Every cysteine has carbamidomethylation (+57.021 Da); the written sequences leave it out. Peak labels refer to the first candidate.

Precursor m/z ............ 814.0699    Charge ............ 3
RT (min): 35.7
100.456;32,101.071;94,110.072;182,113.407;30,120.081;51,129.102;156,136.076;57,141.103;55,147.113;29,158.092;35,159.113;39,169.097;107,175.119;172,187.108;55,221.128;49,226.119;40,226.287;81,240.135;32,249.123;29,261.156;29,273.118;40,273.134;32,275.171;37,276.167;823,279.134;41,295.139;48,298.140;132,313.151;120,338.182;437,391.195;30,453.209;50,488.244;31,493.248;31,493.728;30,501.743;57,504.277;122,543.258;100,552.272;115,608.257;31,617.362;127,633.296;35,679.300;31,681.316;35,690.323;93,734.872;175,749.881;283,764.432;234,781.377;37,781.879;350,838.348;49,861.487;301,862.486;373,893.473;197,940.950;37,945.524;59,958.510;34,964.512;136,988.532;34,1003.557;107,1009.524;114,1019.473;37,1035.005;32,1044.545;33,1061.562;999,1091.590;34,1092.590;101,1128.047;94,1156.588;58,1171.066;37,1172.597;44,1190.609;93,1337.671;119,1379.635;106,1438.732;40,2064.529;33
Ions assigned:
mz,ion
101.071,immonium Q
110.072,immonium H
120.081,immonium F
158.092,y1-NH3
159.113,a2
169.097,b2-H2O
175.119,y1
187.108,b2
221.128,int. TF-CO
226.119,b3-H2O
249.123,int. TF
273.118,int. SGQ
276.167,y2
298.140,int. EPA
391.195,y3
501.743,b10++
504.277,y4
543.258,b11-H2O++
552.272,b11++
617.362,y5
681.316,b13-H2O++
690.323,b13++
764.432,y6
893.473,y7
940.950,y16-H2O++
964.512,y8
1035.005,y18++
1044.545,y9-NH3
1061.562,y9
1171.066,y21++
1172.597,y10-H2O
1190.609,y10
1337.671,y11
1379.635,b13
1438.732,y12
Rank 1: VSGQGLHEGHTFEPAEFIIDTR (confident)
Calculated mass: 2439.1819 Da
Precursor mass error: +2.5 ppm
Explained intensity: 55%
Backbone bonds with an ion: 15 of 21
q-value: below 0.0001
Organism: Mus musculus
Precursor neutral mass: 2439.188 Da
Residues whose order the peaks leave open: G3-Q4, G5-H10

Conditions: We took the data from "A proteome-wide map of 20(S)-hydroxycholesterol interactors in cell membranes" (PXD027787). Sample organism: Mus musculus. Conditions of this sample: strain: NIH3T3; material: cell lysate; extract: biotinylated 20(S)-hydroxycholesterol probe pulldown. The peptides result from digestion with trypsin. Tandem mass spectra were obtained by HCD.